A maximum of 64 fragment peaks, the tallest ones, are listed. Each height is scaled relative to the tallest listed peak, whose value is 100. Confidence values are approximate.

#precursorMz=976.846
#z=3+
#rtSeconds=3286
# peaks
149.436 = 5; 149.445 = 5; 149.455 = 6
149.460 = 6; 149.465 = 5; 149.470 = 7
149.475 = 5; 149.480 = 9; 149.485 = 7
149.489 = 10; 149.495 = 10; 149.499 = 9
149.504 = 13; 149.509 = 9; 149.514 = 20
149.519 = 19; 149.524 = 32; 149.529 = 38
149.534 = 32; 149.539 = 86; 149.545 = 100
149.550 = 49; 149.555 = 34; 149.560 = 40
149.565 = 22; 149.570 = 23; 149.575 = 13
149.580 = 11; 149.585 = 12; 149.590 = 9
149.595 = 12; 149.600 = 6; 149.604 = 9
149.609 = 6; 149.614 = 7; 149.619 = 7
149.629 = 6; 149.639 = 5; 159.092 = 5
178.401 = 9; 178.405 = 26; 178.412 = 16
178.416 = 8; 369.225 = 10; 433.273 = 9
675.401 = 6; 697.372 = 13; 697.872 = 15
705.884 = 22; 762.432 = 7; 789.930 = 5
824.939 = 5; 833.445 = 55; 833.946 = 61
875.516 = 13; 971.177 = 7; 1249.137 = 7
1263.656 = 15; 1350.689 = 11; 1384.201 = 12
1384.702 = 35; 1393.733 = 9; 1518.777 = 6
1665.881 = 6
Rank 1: [TMTpro]-QLESLWSDSPAPPGPQAGPPSRPPR
How sure: 0.90
Mods: a TMTpro tag on the N-terminus | Molecular formula: C124[13C]7H203N35[15N]2O39 | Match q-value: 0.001 | Taxon: Homo sapiens | Observed mass: 2927.516 Da | Residues the ladder does not order: L2-E3, W6-D8, P10-A11, P12-R22, P23-R25
Fragment ions:
imm. W 159.092
y3 369.225
b1 433.273
b3 675.401
y14-NH3²⁺ 697.372
y14-NH3²⁺ 13C 697.872
y14²⁺ 705.884
b4 762.432
y16²⁺ 789.930
y17-NH3²⁺ 824.939
y17²⁺ 833.445
y17²⁺ 13C 833.946
b5 875.516
prec-NH3³⁺ 971.177
b8 1263.656
b9 1350.689
y14-NH3 1393.733
b11 1518.777
y17 1665.881

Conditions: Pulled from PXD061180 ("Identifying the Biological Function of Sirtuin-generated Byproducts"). The sample analysed here came from Homo sapiens. The sample: strain: HCT116; material: cell lysate; extract: soluble fraction after 48-58 °C heat gradient; multiplexed treatments: water control, O-acetyl-ADP-ribose, ADP-ribose, nicotinamide, NAD, AMP (1 mM each). Proteins were digested with trypsin. The fragmentation method was HCD, and the measurements were made on Orbitrap Fusion Lumos.